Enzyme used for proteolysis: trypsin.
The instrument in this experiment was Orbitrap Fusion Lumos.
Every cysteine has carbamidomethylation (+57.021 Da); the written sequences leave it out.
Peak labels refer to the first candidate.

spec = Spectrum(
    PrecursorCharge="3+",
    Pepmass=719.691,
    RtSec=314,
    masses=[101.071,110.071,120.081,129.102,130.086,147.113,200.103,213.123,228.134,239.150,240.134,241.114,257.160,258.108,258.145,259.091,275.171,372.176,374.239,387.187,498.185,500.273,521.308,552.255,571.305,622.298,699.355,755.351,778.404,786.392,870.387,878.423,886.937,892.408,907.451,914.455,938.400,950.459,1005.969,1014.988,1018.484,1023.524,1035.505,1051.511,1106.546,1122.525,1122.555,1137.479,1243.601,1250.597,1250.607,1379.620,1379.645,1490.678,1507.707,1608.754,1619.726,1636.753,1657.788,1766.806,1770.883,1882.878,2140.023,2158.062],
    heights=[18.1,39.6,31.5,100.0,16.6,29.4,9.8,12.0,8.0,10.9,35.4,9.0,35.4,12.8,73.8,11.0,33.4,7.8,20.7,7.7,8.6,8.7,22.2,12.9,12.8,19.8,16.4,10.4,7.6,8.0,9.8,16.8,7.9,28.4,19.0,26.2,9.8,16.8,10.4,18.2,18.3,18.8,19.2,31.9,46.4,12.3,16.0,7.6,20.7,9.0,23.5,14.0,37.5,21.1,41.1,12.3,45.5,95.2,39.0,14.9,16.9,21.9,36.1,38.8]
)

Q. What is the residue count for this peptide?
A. The peptide is 18 residues long.

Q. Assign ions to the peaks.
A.
101.071 imm. Q
110.071 imm. H
120.081 imm. F
129.102 y1-H2O
130.086 y1-NH3
147.113 y1
200.103 int. AQ
228.134 int. VQ
240.134 b2-H2O
241.114 b2-NH3
257.160 y2-H2O
258.108 int. QE
258.145 b2
259.091 int. EE
275.171 y2
372.176 int. EEL
374.239 y3
387.187 b3
500.273 b4
521.308 y4
571.305 b5
622.298 y10++
699.355 b6
778.404 y6
786.392 b7
892.408 b15++
907.451 y7
914.455 b8
950.459 y16++
1005.969 b17++
1014.988 y17++
1018.484 y8-NH3
1023.524 a9
1035.505 y8
1051.511 b9
1106.546 y9
1122.555 b10
1243.601 y10
1250.607 b11
1379.645 b12
1490.678 b13-NH3
1507.707 b13
1608.754 a14
1619.726 b14-NH3
1636.753 b14
1657.788 y14
1766.806 b15-NH3
1770.883 y15
1882.878 b16

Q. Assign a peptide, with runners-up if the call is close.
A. {"KEELAQSQHAQEQEFVQK": 0.99}

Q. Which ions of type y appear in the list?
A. y1, y2, y3, y4, y6, y7, y8, y9, y10, y14, y15, y16 and y17.

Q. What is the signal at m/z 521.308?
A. At m/z 521.308 the ion is y4, which denotes the last 4 residues (FVQK), charge 1+.